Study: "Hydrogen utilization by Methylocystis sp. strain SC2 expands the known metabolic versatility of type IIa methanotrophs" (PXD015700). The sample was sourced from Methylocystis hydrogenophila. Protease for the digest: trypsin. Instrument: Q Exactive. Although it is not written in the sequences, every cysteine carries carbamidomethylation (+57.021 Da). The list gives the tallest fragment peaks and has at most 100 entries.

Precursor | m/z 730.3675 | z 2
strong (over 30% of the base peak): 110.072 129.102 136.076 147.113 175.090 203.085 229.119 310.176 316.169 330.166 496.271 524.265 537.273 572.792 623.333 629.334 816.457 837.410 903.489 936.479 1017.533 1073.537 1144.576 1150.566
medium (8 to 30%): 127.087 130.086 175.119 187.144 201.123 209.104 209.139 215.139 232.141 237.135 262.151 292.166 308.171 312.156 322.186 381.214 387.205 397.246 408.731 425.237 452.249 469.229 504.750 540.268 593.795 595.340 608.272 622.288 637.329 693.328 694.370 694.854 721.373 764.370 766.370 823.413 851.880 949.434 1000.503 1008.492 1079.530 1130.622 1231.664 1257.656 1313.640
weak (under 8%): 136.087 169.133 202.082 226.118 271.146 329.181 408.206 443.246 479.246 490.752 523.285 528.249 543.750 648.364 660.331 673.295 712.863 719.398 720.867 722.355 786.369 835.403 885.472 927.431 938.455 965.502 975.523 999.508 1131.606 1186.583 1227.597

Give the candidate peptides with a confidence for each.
{"AMLAHVAENAAAYK": "very high"}

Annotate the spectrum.
y1 +K = 147.113; y2 +Y = 310.176; y3 +A = 381.214; y4 +A = 452.249; y5 +A = 523.285; y6 +N = 637.329; y7 +E = 766.370; y8 +A = 837.410; y9 +V = 936.479; y10 +H = 1073.537; y10^2+ = 537.273; y11 +A = 1144.576; y11^2+ = 572.792; y12 +L = 1257.656; y12^2+ = 629.334; y13^2+ +M = 694.854; b2 +AM = 203.085; b3 +L = 316.169; b4 +A = 387.205; b5 +H = 524.265; b6 +V = 623.333; b7 +A = 694.370; b8 +E = 823.413; b9^2+ +N = 469.229; b10 +A = 1008.492; b10^2+ = 504.750; b11 +A = 1079.530; b11^2+ = 540.268; b12 +A = 1150.566; b13 +Y = 1313.640; y1-H2O = 129.102; y1-NH3 = 130.086; y2-H2O = 292.166; a2 = 175.090; a5 = 496.271; a6 = 595.340; precursor-H2O^2+ = 721.373; int. AH = 209.104; int. HV-CO = 209.139; int. HV = 237.135; int. AHV = 308.171; int. LAH = 322.186; Imm-H = 110.072; Imm-Y = 136.076

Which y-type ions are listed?
y1, y2, y3, y4, y5, y6, y7, y8, y9, y10, y11, y12 and y13.

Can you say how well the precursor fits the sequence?
The m/z calculates to 730.3717, so the error is -5.8 ppm.

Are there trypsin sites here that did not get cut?
None present.